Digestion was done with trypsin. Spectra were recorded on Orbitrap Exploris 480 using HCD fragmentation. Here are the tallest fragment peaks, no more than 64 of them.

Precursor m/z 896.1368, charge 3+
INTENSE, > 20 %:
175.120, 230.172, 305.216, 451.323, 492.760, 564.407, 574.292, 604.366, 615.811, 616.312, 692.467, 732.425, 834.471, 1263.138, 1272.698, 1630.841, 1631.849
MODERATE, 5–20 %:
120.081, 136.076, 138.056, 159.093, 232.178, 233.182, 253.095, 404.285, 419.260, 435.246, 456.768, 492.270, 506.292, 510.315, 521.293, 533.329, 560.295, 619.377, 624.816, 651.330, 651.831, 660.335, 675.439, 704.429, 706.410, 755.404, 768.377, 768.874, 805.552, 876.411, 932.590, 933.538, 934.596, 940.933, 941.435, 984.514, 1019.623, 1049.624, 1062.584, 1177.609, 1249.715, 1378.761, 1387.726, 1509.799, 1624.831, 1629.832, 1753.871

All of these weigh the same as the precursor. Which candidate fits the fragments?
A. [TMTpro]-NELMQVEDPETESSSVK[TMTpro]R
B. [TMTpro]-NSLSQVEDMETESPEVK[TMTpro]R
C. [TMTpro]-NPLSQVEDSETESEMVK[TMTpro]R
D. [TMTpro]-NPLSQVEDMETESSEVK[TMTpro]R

Answer: B
b and y ions with a match: 2 for A, 18 for B, 2 for C and 2 for D.

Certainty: confident
Peak labels:
* 175.120 = y1+
* 305.216 = cleaved tag
* 419.260 = b1+
* 506.292 = b2+
* 510.315 = y6++
* 619.377 = b3+
* 706.410 = b4+
* 755.404 = y10++
* 834.471 = b5+
* 932.590 = y5+
* 933.538 = b6+
* 1019.623 = y6+
* 1062.584 = b7+
* 1177.609 = b8+
* 1249.715 = y8+
* 1378.761 = y9+
* 1509.799 = y10+
* 1624.831 = y11+
* 1753.871 = y12+